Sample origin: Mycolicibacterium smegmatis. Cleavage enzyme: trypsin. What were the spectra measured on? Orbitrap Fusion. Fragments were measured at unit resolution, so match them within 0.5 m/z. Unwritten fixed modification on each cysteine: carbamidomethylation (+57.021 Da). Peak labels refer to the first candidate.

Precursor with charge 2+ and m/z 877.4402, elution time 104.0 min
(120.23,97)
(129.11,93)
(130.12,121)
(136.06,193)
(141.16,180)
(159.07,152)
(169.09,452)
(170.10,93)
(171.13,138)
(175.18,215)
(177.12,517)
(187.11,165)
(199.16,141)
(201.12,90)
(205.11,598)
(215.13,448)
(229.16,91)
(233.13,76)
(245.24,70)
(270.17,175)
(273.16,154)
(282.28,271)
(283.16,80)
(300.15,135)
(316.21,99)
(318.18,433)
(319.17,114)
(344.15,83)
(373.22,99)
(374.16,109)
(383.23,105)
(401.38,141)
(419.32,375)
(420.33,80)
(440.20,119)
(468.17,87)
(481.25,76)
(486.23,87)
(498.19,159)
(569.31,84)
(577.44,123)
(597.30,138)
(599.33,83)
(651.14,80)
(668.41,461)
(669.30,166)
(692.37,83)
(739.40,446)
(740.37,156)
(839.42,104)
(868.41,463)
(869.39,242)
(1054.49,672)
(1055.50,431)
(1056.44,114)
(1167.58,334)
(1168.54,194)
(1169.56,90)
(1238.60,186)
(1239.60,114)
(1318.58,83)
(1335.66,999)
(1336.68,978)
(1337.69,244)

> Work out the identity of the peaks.
| m/z | ion |
|---|---|
| 1335.66 | y11 |
| 1336.68 | y11 isotope |
| 1054.49 | y8 |
| 205.11 | b2 |
| 177.12 | a2 |
| 668.41 | y5 |
| 739.40 | y6 |
| 318.18 | b3 |
| 1055.50 | y8 isotope |
| 419.32 | b4 |
| 1167.58 | y9 |
| 175.18 | y1 |
| 1168.54 | y9 isotope |
| 136.06 | Y immonium |
| 1238.60 | y10 |
| 669.30 | y5 isotope |
| 187.11 | b2-H2O |
| 498.19 | y3 |
| 740.37 | y6 isotope |
| 159.07 | W immonium |
| 401.38 | b4-H2O |
| 300.15 | b3-H2O |
| 1239.60 | y10 isotope |
| 120.23 | F immonium |
| 569.31 | b6-H2O |
| 420.33 | b4 isotope |
| 481.25 | y3-NH3 |

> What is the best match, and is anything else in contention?
GFLTPALWEAGLYCR
Certainty: very strong, 99%

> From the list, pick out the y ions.
y1, y3, y5, y6, y8, y9, y10 and y11.

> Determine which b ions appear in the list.
b2, b3 and b4.

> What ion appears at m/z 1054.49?
The ion y8 gives the peak at m/z 1054.49; it corresponds to the last 8 residues (WEAGLYCR), charge 1+.